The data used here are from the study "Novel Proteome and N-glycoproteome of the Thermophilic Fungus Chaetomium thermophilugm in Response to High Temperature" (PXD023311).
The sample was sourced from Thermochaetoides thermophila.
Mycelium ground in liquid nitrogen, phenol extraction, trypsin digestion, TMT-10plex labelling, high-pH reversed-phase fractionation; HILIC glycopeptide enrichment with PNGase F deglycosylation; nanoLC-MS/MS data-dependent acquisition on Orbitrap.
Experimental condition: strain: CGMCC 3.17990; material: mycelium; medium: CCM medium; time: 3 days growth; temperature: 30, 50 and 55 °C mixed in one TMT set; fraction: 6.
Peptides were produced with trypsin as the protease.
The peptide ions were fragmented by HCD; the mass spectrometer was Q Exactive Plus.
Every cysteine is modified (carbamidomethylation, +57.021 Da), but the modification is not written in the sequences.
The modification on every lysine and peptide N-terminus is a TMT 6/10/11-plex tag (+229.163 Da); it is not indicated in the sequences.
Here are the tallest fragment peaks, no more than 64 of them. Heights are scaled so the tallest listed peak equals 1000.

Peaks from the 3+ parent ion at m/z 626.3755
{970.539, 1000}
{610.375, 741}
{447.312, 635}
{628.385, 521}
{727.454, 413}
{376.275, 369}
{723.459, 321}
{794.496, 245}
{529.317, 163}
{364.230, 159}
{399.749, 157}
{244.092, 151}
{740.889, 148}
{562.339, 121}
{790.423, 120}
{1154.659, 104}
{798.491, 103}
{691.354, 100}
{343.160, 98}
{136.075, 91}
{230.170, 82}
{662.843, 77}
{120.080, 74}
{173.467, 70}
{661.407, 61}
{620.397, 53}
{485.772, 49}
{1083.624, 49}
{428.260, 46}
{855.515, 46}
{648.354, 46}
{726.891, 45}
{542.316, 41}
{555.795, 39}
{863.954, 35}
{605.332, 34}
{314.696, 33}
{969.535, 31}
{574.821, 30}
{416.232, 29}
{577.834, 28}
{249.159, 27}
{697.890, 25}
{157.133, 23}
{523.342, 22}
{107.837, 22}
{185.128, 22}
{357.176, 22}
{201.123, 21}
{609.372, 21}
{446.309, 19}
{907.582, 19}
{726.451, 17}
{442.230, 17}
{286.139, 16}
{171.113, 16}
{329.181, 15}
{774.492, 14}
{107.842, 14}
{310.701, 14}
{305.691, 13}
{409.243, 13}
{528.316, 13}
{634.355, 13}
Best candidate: DAIVVAGDIALYAK
Match confidence: firm, 99%
Calculated mass: 1876.1075 Da; Mass error: -1.5 ppm; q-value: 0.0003; Taxon: Chaetomium thermophilum; Measured neutral mass: 1876.105 Da; Order not fixed by the main ion series: D1-A2
Ion assignments:
* 136.075 = imm(Y)
* 157.133 = int AI-CO
* 171.113 = int VA
* 185.128 = int AI
* 230.170 = tag ion
* 244.092 = int AGD
* 286.139 = int GDI
* 305.691 = y3 2+
* 343.160 = int VAGD
* 357.176 = int AGDI
* 376.275 = y1
* 416.232 = b2
* 447.312 = y2
* 529.317 = b3
* 610.375 = y3
* 628.385 = b4
* 723.459 = y4
* 727.454 = b5
* 794.496 = y5
* 798.491 = b6
* 855.515 = b7
* 907.582 = y6
* 970.539 = b8
* 1083.624 = b9
* 1154.659 = b10